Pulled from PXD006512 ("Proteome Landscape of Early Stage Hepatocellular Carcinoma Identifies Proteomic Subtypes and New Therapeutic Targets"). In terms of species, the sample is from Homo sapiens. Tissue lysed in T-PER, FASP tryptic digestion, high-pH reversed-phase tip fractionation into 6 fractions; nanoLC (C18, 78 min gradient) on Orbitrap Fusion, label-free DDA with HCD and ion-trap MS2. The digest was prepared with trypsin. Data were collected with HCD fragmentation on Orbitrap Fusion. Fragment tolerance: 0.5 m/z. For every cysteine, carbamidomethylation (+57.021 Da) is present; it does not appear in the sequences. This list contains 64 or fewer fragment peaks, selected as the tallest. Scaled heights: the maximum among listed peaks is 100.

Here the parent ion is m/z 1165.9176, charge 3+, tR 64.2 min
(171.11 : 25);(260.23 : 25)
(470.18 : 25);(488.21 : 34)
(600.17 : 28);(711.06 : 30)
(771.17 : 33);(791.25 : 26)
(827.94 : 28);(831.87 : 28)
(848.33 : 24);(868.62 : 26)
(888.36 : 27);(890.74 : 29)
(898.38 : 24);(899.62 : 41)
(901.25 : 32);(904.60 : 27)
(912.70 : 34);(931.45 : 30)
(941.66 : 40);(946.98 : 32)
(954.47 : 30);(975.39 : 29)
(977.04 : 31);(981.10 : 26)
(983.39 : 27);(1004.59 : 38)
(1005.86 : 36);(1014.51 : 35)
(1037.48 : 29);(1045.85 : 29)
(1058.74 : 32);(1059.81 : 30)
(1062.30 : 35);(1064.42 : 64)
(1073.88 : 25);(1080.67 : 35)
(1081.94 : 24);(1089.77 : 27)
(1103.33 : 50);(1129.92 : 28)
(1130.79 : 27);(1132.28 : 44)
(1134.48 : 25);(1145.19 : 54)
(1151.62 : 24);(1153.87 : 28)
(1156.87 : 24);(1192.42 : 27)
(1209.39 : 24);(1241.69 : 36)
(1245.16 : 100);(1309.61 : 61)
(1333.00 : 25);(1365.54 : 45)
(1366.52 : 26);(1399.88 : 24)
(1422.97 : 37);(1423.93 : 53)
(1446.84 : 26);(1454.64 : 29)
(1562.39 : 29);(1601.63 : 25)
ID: no peptide assigned